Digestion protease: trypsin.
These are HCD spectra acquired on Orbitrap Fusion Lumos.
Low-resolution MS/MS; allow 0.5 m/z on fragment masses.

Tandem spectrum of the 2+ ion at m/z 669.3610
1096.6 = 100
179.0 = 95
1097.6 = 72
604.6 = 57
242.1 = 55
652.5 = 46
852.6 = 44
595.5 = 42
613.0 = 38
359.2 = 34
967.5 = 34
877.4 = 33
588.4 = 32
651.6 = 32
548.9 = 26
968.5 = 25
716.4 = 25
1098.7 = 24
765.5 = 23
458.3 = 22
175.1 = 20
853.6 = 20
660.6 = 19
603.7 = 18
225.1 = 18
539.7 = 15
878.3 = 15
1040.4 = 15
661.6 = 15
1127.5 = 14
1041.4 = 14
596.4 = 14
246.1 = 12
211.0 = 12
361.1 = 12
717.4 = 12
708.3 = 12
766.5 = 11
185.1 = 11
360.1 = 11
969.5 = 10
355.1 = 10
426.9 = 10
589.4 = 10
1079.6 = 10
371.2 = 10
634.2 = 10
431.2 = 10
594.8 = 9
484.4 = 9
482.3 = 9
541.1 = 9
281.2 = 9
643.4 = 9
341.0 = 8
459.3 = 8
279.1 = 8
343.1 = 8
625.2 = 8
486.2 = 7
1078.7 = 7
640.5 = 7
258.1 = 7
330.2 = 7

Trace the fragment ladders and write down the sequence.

Precursor: m/z 669.3610; charge: 2+; neutral mass: 1336.707 Da.

Start at 19.018 (water plus a proton) and follow the y series from the C-terminus:
y1 175.1: +156.1 = R
y2 246.1: +71.0 = A
y3 359.2: +113.1 = L/I
y4 458.3: +99.1 = V
y5 595.5: +137.2 = H
y6 708.3: +112.8 = L/I
y7 765.5: +57.2 = G
y8 852.6: +87.1 = S
y9 967.5: +114.9 = D
y10 1096.6: +129.1 = E
Remainder from the last y ion to MH+: 241.1 = possibly K/Q + L/I

b series read N-terminus first; origin at a proton (1.007):
b2 242.1: +241.1 = possibly K/Q + L/I
b3 371.2: +129.1 = E
b4 486.2: +115.0 = D

Sequence with mass gaps: {241.1}EDSGLHVLAR. L = Leu or Ile.

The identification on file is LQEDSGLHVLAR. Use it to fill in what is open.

241.1: LQ, 241.143 by calculation
Calculated mass 1336.710 Da; observed 1336.707 Da.

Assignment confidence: 99%
Fragment annotation:
  175.1 y1
  225.1 b2-NH3
  242.1 b2
  246.1 y2
  343.1 a3
  359.2 y3
  360.1 y3 isotope
  371.2 b3
  426.9 y8(2+)
  458.3 y4
  459.3 y4 isotope
  484.4 y9(2+)
  486.2 b4
  548.9 y10(2+)
  595.5 y5
  596.4 y5 isotope
  613.0 y11(2+)
  660.6 precursor-H2O(2+)
  708.3 y6
  765.5 y7
  766.5 y7 isotope
  852.6 y8
  853.6 y8 isotope
  967.5 y9
  968.5 y9 isotope
  1078.7 y10-H2O
  1096.6 y10
  1097.6 y10 isotope